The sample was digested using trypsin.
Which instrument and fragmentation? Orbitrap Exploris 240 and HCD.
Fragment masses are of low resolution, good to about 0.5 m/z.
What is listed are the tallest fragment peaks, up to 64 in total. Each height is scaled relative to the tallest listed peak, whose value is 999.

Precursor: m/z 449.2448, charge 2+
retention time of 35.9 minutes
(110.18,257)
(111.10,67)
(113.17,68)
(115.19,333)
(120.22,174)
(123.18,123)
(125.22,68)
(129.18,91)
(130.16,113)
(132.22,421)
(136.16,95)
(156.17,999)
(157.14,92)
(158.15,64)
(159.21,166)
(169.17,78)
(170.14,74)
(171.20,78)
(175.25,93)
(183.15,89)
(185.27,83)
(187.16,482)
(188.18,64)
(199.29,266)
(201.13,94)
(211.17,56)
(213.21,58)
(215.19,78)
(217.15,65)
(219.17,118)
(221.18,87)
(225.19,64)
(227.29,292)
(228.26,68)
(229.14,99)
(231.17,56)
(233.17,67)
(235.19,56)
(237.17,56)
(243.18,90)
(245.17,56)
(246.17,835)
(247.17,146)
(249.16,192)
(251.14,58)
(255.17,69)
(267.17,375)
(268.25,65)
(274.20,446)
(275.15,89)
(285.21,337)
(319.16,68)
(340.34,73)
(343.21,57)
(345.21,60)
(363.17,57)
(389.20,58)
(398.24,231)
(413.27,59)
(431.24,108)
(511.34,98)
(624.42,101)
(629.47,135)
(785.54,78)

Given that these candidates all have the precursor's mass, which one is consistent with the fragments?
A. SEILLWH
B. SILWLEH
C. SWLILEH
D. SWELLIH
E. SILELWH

Select C (SWLILEH).

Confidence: near certain, 98%
What each peak is:
110.18	immonium H
156.17	y(1)+
159.21	immonium W
246.17	a(2)+
267.17	y(2)-H2O+
274.20	b(2)+
285.21	y(2)+
398.24	y(3)+
511.34	y(4)+
624.42	y(5)+